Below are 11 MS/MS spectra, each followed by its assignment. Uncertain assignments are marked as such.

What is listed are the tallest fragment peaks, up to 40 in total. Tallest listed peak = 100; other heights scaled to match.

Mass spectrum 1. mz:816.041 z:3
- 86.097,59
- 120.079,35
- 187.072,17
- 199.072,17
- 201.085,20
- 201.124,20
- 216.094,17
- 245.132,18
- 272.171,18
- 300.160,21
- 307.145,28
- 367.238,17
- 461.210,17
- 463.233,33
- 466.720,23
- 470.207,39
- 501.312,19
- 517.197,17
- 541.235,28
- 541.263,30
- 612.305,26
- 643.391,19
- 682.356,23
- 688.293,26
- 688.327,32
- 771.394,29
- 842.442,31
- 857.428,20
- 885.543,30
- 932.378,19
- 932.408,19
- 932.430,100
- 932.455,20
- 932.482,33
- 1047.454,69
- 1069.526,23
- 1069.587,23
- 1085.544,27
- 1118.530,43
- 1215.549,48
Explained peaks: y2 307.145, y3 470.207, y4 541.235, y7 932.430, y7^2+ 466.720, y8 1047.454, b2 187.072, b3 300.160, b8 771.394, b9 842.442, b12 1215.549, internal LS 201.124, internal PF 245.132, internal PFFA 463.233, imm L/I 86.097, imm F 120.079
Top candidate: EGLLSEAAAEEDIADPFFAYC(cam)K (90%)
Modified residues: carbamidomethylation on C21 | Calculated mass: 2445.1046 Da | Bonds covered: 10 of 21

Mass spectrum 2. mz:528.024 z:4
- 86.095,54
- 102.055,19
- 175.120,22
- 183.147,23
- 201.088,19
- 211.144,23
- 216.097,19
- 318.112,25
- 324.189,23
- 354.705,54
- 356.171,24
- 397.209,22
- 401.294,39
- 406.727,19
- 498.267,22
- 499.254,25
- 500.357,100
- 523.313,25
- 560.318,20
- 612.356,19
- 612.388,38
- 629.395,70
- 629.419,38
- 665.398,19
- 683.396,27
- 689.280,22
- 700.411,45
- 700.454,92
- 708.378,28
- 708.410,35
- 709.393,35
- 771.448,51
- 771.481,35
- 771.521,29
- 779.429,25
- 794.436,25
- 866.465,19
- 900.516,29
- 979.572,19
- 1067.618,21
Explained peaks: y3 397.209, y6^2+ 354.705, y7 779.429, y8 866.465, b6 689.280, b3-H2O 356.171, a1 102.055, imm L/I 86.095
Top candidate: ELMGEEILGASLSAPLTSYK (90%)
Modified residues: none | Calculated mass: 2108.0711 Da | Bonds covered: 5 of 19

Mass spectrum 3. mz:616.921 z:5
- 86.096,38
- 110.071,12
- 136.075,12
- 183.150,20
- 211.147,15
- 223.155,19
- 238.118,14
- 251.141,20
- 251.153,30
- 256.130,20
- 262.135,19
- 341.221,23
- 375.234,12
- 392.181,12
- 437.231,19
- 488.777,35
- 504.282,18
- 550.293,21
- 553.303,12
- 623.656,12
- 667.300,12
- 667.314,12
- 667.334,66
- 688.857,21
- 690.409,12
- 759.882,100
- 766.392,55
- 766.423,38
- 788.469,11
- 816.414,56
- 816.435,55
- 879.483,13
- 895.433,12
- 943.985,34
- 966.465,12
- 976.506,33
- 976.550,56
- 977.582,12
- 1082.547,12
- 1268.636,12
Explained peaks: b8 879.483, b9 976.550, b9^2+ 488.777, b13^2+ 759.882, y21-H2O^2+ 1268.636, imm L/I 86.096, imm H 110.071
Top candidate: APTAWVRPPC(cam)PVWASRLQEHSPEPRR (60%); another sequence or form (40%)

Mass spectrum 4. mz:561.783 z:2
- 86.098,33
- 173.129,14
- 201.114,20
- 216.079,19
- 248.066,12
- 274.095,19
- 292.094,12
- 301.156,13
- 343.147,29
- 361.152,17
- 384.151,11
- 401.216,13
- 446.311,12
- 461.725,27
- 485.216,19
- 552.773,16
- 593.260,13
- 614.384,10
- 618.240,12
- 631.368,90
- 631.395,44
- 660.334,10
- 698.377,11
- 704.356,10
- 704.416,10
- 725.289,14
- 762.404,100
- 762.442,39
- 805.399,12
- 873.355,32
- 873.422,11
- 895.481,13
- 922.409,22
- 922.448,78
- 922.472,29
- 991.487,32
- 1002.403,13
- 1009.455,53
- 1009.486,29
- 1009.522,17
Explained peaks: y6 631.368, y7 762.404, y8 922.448, y8^2+ 461.725, y9 1009.486, b3 361.152, y9-H2O 991.487, b3-H2O 343.147, a2 173.129, p-H2O^2+ 552.773, imm L/I 86.098
Top candidate: LSC(cam)MANSVIK (90%)
Modified residues: carbamidomethylation on C3 | Calculated mass: 1121.5573 Da | Bonds covered: 4 of 9

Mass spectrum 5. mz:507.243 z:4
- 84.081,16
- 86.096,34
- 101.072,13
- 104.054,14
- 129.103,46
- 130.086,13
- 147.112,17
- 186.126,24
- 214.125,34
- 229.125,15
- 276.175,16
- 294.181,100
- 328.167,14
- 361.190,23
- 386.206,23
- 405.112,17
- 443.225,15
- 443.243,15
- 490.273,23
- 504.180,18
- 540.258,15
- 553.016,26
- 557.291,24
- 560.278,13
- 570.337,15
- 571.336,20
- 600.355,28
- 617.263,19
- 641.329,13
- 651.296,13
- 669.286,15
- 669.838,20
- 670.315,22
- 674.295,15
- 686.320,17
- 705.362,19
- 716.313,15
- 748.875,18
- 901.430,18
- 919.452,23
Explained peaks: y1 147.112, y11^2+ 641.329, y12^2+ 669.838, y13^2+ 705.362, y14^2+ 748.875, b7 617.263, b14^2+ 669.286, y1-NH3 130.086, a2 129.103, imm K-NH3 84.081, imm L/I 86.096, imm Q 101.072, imm M 104.054
Top candidate: GVMGGQSAGPQHTEAETIQK (90%)
Modified residues: none | Calculated mass: 2024.9586 Da | Bonds covered: 6 of 19

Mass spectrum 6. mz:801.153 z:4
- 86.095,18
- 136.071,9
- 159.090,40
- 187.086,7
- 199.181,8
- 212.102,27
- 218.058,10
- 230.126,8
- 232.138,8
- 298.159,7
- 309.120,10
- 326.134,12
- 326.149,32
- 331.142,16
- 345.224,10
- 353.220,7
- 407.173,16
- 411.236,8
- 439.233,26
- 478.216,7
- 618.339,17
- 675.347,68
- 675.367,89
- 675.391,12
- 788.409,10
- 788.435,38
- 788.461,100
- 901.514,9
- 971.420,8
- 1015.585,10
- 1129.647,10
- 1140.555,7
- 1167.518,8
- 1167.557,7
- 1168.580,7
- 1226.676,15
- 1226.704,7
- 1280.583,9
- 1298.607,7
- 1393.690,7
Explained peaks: y2 232.138, y3 345.224, y5 618.339, y6 675.367, y7 788.435, y8 901.514, y9 1015.585, y11 1226.676, b3 407.173, b4 478.216, internal PNN 326.149, internal IGC(cam) 331.142, internal IPNN 439.233, imm L/I 86.095, imm W 159.090
Top candidate: GYWASLDASTQTTHELTIPNNLIGC(cam)IIGR (90%)
Modified residues: carbamidomethylation on C25 | Calculated mass: 3200.5924 Da | Bonds covered: 10 of 28

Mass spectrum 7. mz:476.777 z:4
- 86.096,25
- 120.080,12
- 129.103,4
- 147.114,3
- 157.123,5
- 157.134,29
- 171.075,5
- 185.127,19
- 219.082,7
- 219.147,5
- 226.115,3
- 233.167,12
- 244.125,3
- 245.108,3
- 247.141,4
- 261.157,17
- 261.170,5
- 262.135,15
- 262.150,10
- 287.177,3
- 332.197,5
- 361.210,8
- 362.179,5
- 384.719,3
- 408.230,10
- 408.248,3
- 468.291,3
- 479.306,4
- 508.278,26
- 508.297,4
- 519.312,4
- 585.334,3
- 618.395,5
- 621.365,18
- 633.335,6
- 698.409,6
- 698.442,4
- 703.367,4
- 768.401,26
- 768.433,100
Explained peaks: y1 147.114, y3 361.210, y4 508.278, y5 621.365, y6 768.433, y6^2+ 384.719, y1-H2O 129.103, internal AIF 332.197, internal FLF 408.230, imm L/I 86.096, imm F 120.080
Top candidate: RIQLPSEKAIFLFVDK (90%)
Modified residues: none | Calculated mass: 1903.0931 Da | Bonds covered: 5 of 15

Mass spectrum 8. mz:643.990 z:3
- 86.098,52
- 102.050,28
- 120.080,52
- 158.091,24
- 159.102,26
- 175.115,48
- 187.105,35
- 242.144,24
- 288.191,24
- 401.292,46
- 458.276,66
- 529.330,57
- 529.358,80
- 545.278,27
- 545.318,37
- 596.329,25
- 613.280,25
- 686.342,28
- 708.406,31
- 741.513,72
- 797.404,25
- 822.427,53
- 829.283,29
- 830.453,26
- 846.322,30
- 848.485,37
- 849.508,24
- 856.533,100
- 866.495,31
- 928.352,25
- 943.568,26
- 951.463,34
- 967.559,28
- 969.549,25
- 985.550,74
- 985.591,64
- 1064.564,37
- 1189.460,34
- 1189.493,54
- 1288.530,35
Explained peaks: y3 401.292, y6 741.513, y7 856.533, b9 846.322, b12 1189.460, b13 1288.530, y1-NH3 158.091, y8-H2O 967.559, imm L/I 86.098
Top candidate: AGNGQNSC(cam)GVEDVLQLLR (90%)
Modified residues: carbamidomethylation on C8 | Calculated mass: 1928.9374 Da | Bonds covered: 5 of 17

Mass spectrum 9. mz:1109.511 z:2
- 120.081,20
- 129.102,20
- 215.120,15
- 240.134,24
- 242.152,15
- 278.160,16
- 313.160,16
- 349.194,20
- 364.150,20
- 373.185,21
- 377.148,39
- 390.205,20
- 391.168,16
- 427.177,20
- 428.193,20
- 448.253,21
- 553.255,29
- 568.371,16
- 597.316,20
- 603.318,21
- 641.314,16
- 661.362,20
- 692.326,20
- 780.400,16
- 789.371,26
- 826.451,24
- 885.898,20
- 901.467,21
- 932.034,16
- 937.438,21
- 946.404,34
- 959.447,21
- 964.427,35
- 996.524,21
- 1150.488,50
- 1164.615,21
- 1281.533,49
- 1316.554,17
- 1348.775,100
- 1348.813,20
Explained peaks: y3 349.194, y4 448.253, y6 661.362, y14^2+ 901.467, b8 964.427, b9 1150.488, b10 1281.533, b14^2+ 885.898, y1-H2O 129.102, y11-H2O^2+ 692.326, b8-H2O 946.404, imm F 120.081
Top candidate: EGDDRPFFWMFENVVAMK (90%)
Modified residues: none | Calculated mass: 2217.0023 Da | Bonds covered: 7 of 17

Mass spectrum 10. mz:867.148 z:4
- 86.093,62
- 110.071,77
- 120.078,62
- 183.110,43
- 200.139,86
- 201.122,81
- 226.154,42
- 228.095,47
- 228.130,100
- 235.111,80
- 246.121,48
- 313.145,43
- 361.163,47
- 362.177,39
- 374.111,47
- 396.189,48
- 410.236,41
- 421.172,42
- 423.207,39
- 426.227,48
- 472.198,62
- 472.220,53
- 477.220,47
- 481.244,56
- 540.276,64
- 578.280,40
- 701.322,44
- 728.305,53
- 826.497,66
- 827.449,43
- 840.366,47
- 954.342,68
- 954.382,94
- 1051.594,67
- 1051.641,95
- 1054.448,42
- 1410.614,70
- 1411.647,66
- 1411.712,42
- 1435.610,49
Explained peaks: y8 954.342, y12 1410.614, b2 228.130, b4 472.198, b6-NH3 728.305, a2 200.139, internal TLEH 481.244, imm H 110.071, imm F 120.078
Top candidate: NIEDIC(cam)ISC(cam)GSLNVTLEHPLFVGGMC(cam)QNC(cam)K (60%); another sequence or form (40%)

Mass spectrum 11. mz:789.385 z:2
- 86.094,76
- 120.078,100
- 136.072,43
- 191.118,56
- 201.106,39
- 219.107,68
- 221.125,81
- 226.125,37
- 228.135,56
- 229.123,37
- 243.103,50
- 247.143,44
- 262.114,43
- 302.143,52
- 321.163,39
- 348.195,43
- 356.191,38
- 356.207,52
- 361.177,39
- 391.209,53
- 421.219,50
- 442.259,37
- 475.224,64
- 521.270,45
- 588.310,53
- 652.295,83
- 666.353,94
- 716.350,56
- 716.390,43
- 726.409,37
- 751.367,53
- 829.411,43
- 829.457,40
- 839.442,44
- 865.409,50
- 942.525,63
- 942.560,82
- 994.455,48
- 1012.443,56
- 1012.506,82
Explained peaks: y5 652.295, y6 751.367, y7 865.409, y8-H2O 994.455, b2-H2O 201.106, a2 191.118
Top candidate: FATFVFNVFDENK (90%)
Modified residues: none | Calculated mass: 1576.7562 Da | Bonds covered: 3 of 12

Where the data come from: Sample species: Homo sapiens. Shotgun proteome profiling of a human induced pluripotent stem cell line using a long monolithic silica C18 column without prefractionation. Replicate injections were measured to build a protein database; no experimental comparison is designed. Peptides were generated by digestion with trypsin. Analysis was carried out on TripleTOF 5600.